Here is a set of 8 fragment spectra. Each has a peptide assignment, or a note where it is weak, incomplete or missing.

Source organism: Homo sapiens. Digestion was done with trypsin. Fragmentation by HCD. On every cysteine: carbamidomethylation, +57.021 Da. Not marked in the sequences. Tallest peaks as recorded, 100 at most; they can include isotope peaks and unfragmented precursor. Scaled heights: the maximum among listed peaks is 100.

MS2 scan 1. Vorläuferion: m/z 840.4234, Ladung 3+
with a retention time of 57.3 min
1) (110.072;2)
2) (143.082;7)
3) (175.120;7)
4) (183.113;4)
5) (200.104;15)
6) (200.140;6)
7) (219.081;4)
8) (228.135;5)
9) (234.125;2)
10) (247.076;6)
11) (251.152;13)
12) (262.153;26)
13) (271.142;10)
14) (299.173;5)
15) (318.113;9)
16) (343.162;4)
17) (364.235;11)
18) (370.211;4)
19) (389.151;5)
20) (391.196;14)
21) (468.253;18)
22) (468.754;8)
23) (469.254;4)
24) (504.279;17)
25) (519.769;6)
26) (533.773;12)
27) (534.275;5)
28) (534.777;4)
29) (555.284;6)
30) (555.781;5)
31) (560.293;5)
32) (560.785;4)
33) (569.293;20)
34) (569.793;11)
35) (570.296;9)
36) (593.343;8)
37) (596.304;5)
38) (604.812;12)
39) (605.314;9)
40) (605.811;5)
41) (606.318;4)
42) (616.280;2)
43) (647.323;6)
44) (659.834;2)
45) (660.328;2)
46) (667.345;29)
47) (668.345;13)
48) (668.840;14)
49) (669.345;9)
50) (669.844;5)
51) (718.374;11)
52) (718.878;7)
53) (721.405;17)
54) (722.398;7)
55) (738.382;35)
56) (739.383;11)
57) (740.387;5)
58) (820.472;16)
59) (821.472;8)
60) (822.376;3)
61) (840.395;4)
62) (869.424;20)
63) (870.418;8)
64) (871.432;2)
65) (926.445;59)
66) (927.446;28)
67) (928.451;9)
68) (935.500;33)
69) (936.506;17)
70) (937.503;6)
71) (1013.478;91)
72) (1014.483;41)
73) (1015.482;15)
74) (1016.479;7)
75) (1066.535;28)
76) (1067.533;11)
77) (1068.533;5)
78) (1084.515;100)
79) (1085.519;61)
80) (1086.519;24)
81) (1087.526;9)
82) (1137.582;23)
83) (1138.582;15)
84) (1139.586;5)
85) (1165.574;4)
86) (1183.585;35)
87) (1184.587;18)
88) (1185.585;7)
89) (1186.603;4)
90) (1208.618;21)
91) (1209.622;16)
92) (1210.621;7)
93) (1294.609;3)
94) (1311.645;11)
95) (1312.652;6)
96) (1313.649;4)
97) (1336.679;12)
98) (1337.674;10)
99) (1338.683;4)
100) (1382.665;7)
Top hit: IHLTQQVDMAAQVASGMAYLESR, probability 99%
Mods: none; Theoretical neutral mass: 2518.2308 Da; Matched intensity: 95%; Protein match: Tyrosine-protein kinase FRK (FRK, P42685); Order taken from the database: I1-H2, T4-Q5
Annotated peaks:
- 175.120: y1
- 262.153: y2
- 391.196: y3
- 504.279: y4
- 667.345: y5
- 738.382: y6
- 869.424: y7
- 926.445: y8
- 1013.478: y9
- 1084.515: y10
- 1183.585: y11
- 1311.645: y12
- 251.152: b2
- 364.235: b3
- 593.343: b5
- 721.405: b6
- 820.472: b7
- 935.500: b8
- 468.253: b8^2
- 1066.535: b9
- 533.773: b9^2
- 1137.582: b10
- 569.293: b10^2
- 1208.618: b11
- 604.812: b11^2
- 1336.679: b12
- 668.840: b12^2
- 718.374: b13^2
- 1165.574: y11-18
- 1294.609: y12-17
- 647.323: y12-18^2
- 560.293: b10-18^2
- 560.785: b10-17^2
- 596.304: b11-17^2
- 659.834: b12-18^2
- 660.328: b12-17^2
- 143.082: int. AA
- 200.104: int. AQ
- 200.140: int. QV-28
- 219.081: int. DM-28
- 228.135: int. QV
- 247.076: int. DM
- 271.142: int. AAQ
- 299.173: int. AQV
- 318.113: int. DMA
- 343.162: int. QVD
- 370.211: int. AAQV
- 389.151: int. DMAA
- 110.072: immonium H
- 468.754: b8^2+i
- 469.254: b8^2+2i
- 534.275: b9^2+i
- 534.777: b9^2+2i
- 569.793: b10^2+i
- 570.296: b10^2+2i
- 605.314: b11^2+i
- 605.811: b11^2+2i
- 606.318: b11^2+3i
- 668.345: y5+i
- 669.345: b12^2+i
- 669.844: b12^2+2i
- 718.878: b13^2+i
- 739.383: y6+i
- 740.387: y6+2i
- 821.472: b7+i
- 927.446: y8+i
- 928.451: y8+2i
- 936.506: b8+i
- 937.503: b8+2i
- 1014.483: y9+i
- 1015.482: y9+2i
- 1016.479: y9+3i
- 1067.533: b9+i
- 1068.533: b9+2i
- 1085.519: y10+i
- 1086.519: y10+2i
- 1087.526: y10+3i
- 1138.582: b10+i
- 1139.586: b10+2i
- 1184.587: y11+i
- 1185.585: y11+2i
- 1209.622: b11+i
- 1210.621: b11+2i
- 1312.652: y12+i
- 1313.649: y12+2i
- 1337.674: b12+i
- 1338.683: b12+2i

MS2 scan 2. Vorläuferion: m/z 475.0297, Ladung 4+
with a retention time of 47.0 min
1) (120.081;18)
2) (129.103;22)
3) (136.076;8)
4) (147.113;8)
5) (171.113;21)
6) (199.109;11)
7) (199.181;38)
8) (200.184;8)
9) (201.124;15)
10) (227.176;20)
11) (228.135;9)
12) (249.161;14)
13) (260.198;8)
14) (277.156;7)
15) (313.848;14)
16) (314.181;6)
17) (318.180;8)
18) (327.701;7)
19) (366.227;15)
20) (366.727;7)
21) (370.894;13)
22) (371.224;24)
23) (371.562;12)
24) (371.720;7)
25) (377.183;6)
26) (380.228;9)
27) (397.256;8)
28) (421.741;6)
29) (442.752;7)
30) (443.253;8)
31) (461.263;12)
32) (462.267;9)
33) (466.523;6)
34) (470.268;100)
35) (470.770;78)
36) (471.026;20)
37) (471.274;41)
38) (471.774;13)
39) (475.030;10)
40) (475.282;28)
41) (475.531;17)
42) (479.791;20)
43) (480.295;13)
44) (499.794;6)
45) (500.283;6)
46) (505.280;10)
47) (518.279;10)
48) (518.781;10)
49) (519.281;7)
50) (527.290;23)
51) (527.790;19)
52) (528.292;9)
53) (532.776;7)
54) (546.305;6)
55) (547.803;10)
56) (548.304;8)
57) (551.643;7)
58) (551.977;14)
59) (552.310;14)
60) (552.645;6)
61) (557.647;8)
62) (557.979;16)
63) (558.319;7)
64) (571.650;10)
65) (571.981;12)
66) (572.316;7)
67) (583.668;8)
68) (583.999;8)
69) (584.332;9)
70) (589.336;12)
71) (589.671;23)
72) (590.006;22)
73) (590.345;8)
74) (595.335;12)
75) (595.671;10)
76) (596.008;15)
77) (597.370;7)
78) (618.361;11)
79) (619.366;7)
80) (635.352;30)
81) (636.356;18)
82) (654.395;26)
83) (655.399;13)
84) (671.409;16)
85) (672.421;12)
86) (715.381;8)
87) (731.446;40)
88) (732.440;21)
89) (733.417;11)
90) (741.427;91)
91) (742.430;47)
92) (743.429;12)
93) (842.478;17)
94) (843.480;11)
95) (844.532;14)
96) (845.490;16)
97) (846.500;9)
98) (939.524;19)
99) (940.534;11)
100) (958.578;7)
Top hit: ILKTFQINPTSGSLHLK, probability 99%
Mods: none; Theoretical neutral mass: 1896.0833 Da; Matched intensity: 62%; Protein match: Protocadherin beta-7 (PCDHB7, Q9Y5E2); Order taken from the database: K3-Q6, S13-L14
Annotated peaks:
- 147.113: y1
- 260.198: y2
- 397.256: y3
- 597.370: y5
- 654.395: y6
- 327.701: y6^2
- 741.427: y7
- 842.478: y8
- 421.741: y8^2
- 939.524: y9
- 470.268: y9^2
- 313.848: y9^3
- 527.290: y10^2
- 557.647: y15^3
- 227.176: b2
- 731.446: b6
- 366.227: b6^2
- 844.532: b7
- 958.578: b8
- 479.791: b8^2
- 584.332: b16^3
- 129.103: y1-18
- 380.228: y3-17
- 461.263: y9-18^2
- 518.279: y10-18^2
- 199.181: a2
- 475.030: p^4
- 171.113: int. PT-28
- 199.109: int. PT
- 201.124: int. SL
- 228.135: int. IN
- 377.183: int. TFQ
- 505.280: int. KTFQ
- 120.081: immonium F
- 200.184: a2+i
- 314.181: y9^3+i
- 366.727: b6^2+i
- 470.770: y9^2+i
- 471.274: y9^2+2i
- 471.774: y9^2+3i
- 480.295: b8^2+i
- 518.781: y10-18^2+i
- 519.281: y10-18^2+2i
- 527.790: y10^2+i
- 528.292: y10^2+2i
- 655.399: y6+i
- 742.430: y7+i
- 743.429: y7+2i
- 843.480: y8+i
- 940.534: y9+i

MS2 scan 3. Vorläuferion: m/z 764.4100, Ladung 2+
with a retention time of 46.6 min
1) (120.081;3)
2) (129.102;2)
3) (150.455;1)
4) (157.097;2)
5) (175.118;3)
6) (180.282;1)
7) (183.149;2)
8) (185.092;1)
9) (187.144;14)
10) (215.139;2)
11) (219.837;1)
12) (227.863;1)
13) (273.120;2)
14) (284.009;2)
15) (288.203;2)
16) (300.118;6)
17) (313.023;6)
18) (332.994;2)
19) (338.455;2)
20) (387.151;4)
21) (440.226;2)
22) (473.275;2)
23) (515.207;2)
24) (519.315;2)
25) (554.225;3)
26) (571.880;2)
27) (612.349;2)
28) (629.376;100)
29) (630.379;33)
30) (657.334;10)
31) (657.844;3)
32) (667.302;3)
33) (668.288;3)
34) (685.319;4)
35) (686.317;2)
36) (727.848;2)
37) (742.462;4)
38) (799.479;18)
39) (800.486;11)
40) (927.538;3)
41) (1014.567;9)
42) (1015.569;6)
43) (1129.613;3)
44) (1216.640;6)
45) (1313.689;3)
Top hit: TLPSN(deam)SQGIPPFLR, probability 99%
Mods: deamidation on N5; Theoretical neutral mass: 1526.8093 Da; Matched intensity: 84%; Protein match: Proto-oncogene c-Rel (REL, Q04864); Order taken from the database: T1-L2, P10-F12
Annotated peaks:
- 175.118: y1
- 288.203: y2
- 629.376: y5
- 742.462: y6
- 799.479: y7
- 927.538: y8
- 1014.567: y9
- 1129.613: y10
- 1216.640: y11
- 1313.689: y12
- 657.334: y12^2
- 215.139: b2
- 612.349: y5-17
- 187.144: a2
- 157.097: int. PS-28
- 185.092: int. PS
- 273.120: int. SQG
- 300.118: int. PSN(deam)
- 387.151: int. PSN(deam)S
- 515.207: int. PSN(deam)SQ
- 120.081: immonium F
- 630.379: y5+i
- 800.486: y7+i
- 1015.569: y9+i

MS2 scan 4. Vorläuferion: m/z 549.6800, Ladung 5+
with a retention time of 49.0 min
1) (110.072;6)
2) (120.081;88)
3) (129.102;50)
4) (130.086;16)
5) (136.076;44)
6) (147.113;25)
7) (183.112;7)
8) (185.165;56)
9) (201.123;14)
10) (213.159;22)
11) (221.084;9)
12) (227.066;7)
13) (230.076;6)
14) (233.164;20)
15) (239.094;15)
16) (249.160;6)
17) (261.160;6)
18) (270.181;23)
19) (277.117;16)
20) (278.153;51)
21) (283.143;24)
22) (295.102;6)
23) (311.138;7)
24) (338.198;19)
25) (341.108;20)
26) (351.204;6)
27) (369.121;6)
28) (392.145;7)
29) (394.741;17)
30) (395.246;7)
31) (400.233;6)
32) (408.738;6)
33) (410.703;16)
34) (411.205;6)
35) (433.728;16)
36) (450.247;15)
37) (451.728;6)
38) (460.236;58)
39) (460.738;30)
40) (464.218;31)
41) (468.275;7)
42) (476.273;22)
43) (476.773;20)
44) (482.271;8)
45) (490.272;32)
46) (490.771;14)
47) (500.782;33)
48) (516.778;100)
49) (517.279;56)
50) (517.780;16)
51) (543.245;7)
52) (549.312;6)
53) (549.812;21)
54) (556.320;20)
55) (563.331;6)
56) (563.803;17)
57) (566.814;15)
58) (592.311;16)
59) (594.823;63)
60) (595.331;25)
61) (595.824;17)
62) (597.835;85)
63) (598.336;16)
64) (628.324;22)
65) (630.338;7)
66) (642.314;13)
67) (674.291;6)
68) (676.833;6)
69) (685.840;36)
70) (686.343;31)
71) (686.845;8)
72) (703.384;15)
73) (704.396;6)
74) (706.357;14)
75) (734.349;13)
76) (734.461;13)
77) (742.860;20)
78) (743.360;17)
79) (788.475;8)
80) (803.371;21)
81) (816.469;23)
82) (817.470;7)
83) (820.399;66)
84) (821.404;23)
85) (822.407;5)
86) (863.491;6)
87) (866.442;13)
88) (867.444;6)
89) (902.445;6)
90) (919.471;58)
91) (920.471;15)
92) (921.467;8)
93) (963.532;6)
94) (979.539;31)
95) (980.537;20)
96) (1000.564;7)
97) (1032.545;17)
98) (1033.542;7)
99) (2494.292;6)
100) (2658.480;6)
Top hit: RKDGVFLYFEDN(deam)AGVIVNNKGEMK, probability 60% / RKDGVFLYFEDNAGVIVNNKGEMK picked at isotope +1, probability 40%
The 1 Da shift has two readings: isotope or deamidation.
Protein match: Large ribosomal subunit protein uL14 (RPL23, P62829)
Annotated peaks for the leading candidate:
- 147.113: y1
- 278.153: y2
- 464.218: y4
- 592.311: y5
- 706.357: y6
- 820.399: y7
- 410.703: y7^2
- 919.471: y8
- 460.236: y8^2
- 1032.545: y9
- 516.778: y9^2
- 594.823: y11^2
- 630.338: y12^2
- 400.233: b3
- 556.320: b5
- 703.384: b6
- 816.469: b7
- 408.738: b7^2
- 979.539: b8
- 490.272: b8^2
- 563.803: b9^2
- 628.324: b10^2
- 685.840: b11^2
- 129.102: y1-18
- 130.086: y1-17
- 803.371: y7-17
- 902.445: y8-17
- 451.728: y8-17^2
- 676.833: b11-18^2
- 734.349: b12-18^2
- 788.475: a7
- 686.845: p^4
- 185.165: int. VI-28
- 213.159: int. VI
- 233.164: int. FL-28
- 261.160: int. FL
- 270.181: int. GVI
- 277.117: int. FE
- 283.143: int. YF-28
- 311.138: int. YF
- 392.145: int. FED
- 120.081: immonium F
- 136.076: immonium Y
- 411.205: y7^2+i
- 460.738: y8^2+i
- 490.771: b8^2+i
- 517.279: y9^2+i
- 517.780: y9^2+2i
- 686.343: b11^2+i
- 817.470: b7+i
- 821.404: y7+i
- 822.407: y7+2i
- 920.471: y8+i
- 921.467: y8+2i
- 980.537: b8+i
- 1033.542: y9+i

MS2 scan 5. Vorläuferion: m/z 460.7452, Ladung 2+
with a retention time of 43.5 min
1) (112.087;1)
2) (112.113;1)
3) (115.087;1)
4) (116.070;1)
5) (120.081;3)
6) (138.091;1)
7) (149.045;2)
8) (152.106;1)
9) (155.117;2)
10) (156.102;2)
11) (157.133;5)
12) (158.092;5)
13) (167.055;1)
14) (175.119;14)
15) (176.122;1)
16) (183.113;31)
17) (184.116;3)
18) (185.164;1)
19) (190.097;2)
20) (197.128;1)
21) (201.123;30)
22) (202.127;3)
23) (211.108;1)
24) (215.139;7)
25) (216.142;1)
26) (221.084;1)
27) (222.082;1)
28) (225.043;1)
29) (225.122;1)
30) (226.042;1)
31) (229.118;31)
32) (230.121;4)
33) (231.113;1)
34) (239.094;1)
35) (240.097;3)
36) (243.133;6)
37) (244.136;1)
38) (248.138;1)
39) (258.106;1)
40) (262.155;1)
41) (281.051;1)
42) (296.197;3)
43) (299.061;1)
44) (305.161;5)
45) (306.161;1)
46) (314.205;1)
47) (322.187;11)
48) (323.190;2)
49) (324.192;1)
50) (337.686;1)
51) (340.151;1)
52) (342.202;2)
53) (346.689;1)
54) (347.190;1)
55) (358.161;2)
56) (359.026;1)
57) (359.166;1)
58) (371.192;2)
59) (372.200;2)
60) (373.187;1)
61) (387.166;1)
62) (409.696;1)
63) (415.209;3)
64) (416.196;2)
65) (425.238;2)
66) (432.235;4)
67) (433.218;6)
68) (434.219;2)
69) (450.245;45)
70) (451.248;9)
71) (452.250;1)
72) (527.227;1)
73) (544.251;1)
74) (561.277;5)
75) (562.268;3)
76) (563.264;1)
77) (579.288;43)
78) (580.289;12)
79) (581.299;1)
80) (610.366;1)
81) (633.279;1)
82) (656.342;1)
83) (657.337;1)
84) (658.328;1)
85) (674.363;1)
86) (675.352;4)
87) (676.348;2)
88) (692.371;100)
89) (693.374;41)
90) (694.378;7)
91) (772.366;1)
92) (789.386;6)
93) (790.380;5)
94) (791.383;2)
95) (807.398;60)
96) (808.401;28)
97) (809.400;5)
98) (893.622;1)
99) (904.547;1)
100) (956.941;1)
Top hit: IDLEQFR, probability 99%
Mods: none; Theoretical neutral mass: 919.4763 Da; Matched intensity: 85%; Protein match: GTP-binding protein Rit2 (RIT2, Q99578); Order taken from the database: none
Annotated peaks:
- 175.119: y1
- 322.187: y2
- 450.245: y3
- 579.288: y4
- 692.371: y5
- 346.689: y5^2
- 807.398: y6
- 229.118: b2
- 342.202: b3
- 158.092: y1-17
- 305.161: y2-17
- 432.235: y3-18
- 433.218: y3-17
- 561.277: y4-18
- 674.363: y5-18
- 675.352: y5-17
- 337.686: y5-18^2
- 789.386: y6-18
- 211.108: b2-18
- 201.123: a2
- 314.205: a3
- 215.139: int. LE-28
- 225.122: int. LE-18
- 240.097: int. EQ-18
- 243.133: int. LE
- 258.106: int. EQ
- 340.151: int. DLE-18
- 358.161: int. DLE
- 371.192: int. LEQ
- 112.087: immonium R-17
- 120.081: immonium F
- 176.122: y1+i
- 202.127: a2+i
- 216.142: int. LE-28+i
- 230.121: b2+i
- 244.136: int. LE+i
- 306.161: y2-17+i
- 323.190: y2+i
- 324.192: y2+2i
- 347.190: y5^2+i
- 359.166: int. DLE+i
- 434.219: y3-17+i
- 451.248: y3+i
- 452.250: y3+2i
- 580.289: y4+i
- 693.374: y5+i
- 694.378: y5+2i
- 808.401: y6+i
- 809.400: y6+2i

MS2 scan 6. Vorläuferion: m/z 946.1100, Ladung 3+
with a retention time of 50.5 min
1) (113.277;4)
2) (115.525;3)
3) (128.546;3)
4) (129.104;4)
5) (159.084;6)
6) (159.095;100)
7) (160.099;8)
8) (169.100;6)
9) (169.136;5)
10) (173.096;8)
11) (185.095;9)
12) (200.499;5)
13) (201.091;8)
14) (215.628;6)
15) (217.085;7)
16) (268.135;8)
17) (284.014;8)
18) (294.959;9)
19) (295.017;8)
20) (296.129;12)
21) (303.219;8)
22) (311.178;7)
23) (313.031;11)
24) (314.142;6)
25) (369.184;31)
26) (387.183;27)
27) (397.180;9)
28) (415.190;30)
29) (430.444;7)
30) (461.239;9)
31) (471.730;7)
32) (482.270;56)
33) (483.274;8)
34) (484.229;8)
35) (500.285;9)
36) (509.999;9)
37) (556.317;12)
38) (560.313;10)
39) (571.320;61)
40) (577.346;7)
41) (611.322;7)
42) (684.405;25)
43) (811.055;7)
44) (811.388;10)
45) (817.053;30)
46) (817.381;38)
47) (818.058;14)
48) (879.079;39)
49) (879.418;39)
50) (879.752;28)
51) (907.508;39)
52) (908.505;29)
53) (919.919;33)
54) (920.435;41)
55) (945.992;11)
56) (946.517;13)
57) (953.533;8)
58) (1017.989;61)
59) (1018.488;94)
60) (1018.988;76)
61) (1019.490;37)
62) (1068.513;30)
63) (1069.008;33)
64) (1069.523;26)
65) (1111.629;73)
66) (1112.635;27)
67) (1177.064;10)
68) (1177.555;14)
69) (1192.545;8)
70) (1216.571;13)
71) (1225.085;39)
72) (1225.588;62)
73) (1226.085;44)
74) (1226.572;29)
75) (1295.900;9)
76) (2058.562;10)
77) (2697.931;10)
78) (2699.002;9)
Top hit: AEWPSETPVLCQQ(deam)CGGKPGVTFTSAK, probability 30% / AEWPSETPVLCQ(deam)QCGGKPGVTFTSAK, probability 30%
The fragments leave the site open.
Annotated peaks for the leading candidate:
- 920.435: y17^2
- 1018.488: y19^2
- 1177.064: y22^2
- 879.418: y24^3
- 201.091: b2
- 1216.571: y23-18^2
- 879.752: y24^3+i
- 1018.988: y19^2+i
- 1019.490: y19^2+2i

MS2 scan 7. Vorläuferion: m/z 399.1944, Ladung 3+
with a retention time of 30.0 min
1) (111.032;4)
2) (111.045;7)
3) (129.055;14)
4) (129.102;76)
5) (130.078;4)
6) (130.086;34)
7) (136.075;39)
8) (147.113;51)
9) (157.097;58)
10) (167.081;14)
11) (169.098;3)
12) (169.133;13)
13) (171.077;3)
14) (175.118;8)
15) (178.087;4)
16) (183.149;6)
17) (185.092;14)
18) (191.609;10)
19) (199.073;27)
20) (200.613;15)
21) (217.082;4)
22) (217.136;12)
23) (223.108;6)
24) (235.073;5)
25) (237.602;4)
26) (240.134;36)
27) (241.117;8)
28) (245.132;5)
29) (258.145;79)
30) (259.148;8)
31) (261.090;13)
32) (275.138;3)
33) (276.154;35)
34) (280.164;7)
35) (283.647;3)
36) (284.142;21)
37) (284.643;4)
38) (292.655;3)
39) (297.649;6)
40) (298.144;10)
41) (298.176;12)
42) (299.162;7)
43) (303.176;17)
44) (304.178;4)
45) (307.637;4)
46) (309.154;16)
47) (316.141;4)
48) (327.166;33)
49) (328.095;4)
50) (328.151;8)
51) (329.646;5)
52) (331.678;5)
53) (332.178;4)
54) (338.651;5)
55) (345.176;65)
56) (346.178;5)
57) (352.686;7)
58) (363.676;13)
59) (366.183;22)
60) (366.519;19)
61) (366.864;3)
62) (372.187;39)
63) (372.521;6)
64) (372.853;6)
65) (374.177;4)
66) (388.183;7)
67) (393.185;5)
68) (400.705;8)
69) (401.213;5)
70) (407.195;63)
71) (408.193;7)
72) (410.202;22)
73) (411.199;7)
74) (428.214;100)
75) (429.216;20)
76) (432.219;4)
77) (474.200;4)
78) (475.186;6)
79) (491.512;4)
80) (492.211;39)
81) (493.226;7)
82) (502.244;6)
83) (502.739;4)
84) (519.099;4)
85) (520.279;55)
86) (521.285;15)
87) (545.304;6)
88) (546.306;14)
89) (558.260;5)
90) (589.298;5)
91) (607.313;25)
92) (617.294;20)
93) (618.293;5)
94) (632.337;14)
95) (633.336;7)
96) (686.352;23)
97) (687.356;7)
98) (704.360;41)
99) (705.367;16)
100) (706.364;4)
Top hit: KESM(ox)PSLMEK, probability 99%
Mods: oxidation on M4; Theoretical neutral mass: 1194.5624 Da; Matched intensity: 67%; Protein match: GTP-binding protein Rit2 (RIT2, Q99578); Order taken from the database: K1-E2
Annotated peaks:
- 147.113: y1
- 276.154: y2
- 407.195: y3
- 520.279: y4
- 607.313: y5
- 704.360: y6
- 352.686: y6^2
- 258.145: b2
- 345.176: b3
- 492.211: b4
- 338.651: b6^2
- 129.102: y1-18
- 130.086: y1-17
- 589.298: y5-18
- 686.352: y6-18
- 240.134: b2-18
- 241.117: b2-17
- 327.166: b3-18
- 328.151: b3-17
- 428.214: b4-64
- 474.200: b4-18
- 475.186: b4-17
- 237.602: b4-18^2
- 329.646: b6-18^2
- 157.097: int. PS-28
- 167.081: int. PS-18
- 185.092: int. PS
- 199.073: int. ES-18
- 217.082: int. ES
- 217.136: int. LM-28
- 235.073: int. SM(ox)
- 245.132: int. LM
- 261.090: int. ME
- 280.164: int. PSL-18
- 298.176: int. PSL
- 374.177: int. LME
- 429.216: int. PSLM
- 558.260: int. PSLME
- 259.148: b2+i
- 346.178: b3+i
- 521.285: y4+i
- 687.356: y6-18+i
- 705.367: y6+i

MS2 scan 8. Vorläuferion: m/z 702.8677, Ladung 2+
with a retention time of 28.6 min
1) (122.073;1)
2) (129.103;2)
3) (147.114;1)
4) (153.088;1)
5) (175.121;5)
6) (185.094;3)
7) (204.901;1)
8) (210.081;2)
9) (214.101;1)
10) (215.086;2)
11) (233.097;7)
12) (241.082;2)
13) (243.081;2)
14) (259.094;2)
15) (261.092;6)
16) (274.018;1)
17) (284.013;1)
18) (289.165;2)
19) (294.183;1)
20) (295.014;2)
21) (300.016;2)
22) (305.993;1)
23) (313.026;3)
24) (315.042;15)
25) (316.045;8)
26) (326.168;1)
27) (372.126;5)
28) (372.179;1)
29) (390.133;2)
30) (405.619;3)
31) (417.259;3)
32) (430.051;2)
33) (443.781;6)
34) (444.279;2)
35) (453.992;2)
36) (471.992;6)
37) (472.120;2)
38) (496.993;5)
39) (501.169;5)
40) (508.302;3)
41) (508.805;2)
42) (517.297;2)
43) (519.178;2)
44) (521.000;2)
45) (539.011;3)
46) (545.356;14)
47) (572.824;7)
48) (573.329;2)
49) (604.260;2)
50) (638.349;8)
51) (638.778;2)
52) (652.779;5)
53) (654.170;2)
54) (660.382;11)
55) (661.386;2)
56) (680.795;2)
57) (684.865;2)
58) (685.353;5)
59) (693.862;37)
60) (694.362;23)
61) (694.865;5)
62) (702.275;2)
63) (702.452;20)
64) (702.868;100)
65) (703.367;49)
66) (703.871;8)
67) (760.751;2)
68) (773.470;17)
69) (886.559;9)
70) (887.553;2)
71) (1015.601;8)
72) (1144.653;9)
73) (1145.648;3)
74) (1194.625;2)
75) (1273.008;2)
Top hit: EMEELLDKKNR, probability 99%
Mods: none; Theoretical neutral mass: 1403.7079 Da; Matched intensity: 75%; Protein match: Coiled-coil domain-containing protein 102B (CCDC102B, Q68D86); Order taken from the database: none
Annotated peaks:
- 175.121: y1
- 289.165: y2
- 417.259: y3
- 545.356: y4
- 660.382: y5
- 773.470: y6
- 886.559: y7
- 443.781: y7^2
- 1015.601: y8
- 508.302: y8^2
- 1144.653: y9
- 572.824: y9^2
- 638.349: y10^2
- 261.092: b2
- 390.133: b3
- 519.178: b4
- 243.081: b2-18
- 372.126: b3-18
- 501.169: b4-18
- 233.097: a2
- 693.862: p-18^2
- 702.868: p^2
- 241.082: int. EE-18
- 259.094: int. EE
- 372.179: int. EEL
- 444.279: y7^2+i
- 508.805: y8^2+i
- 573.329: y9^2+i
- 661.386: y5+i
- 694.362: p-18^2+i
- 694.865: p-18^2+2i
- 703.367: p^2+i
- 703.871: p^2+2i
- 1145.648: y9+i